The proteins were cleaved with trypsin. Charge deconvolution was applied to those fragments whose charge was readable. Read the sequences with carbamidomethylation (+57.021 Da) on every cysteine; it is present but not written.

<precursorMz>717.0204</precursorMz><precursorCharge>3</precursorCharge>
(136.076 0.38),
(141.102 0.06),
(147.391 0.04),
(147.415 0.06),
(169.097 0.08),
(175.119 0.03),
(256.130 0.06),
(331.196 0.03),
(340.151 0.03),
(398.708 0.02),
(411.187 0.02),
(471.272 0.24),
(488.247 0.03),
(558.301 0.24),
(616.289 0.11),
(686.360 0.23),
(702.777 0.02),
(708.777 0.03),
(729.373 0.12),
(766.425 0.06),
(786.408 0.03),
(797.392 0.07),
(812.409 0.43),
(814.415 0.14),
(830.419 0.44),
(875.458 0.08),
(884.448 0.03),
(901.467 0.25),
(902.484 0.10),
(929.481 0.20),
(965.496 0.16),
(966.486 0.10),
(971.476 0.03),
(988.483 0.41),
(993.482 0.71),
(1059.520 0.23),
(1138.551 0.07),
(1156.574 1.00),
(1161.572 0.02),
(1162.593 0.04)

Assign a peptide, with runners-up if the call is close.
RPM(+15.99)SGALTYPASSQQSPAQR
Estimated probability: 99%

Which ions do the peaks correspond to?
  136.076 Y immonium
  141.102 internal-PA-CO
  169.097 internal-PA
  175.119 y1
  256.130 internal-PAS
  398.708 y7-H2O++
  471.272 y4
  558.301 y5
  616.289 b6
  686.360 y6
  729.373 b7
  766.425 b8-CH4SO
  797.392 y7-NH3
  812.409 b8-H2O
  814.415 y7
  830.419 b8
  929.481 b9-CH4SO
  965.496 a9
  988.483 y9
  993.482 b9
  1059.520 y10
  1156.574 y11
  1161.572 b11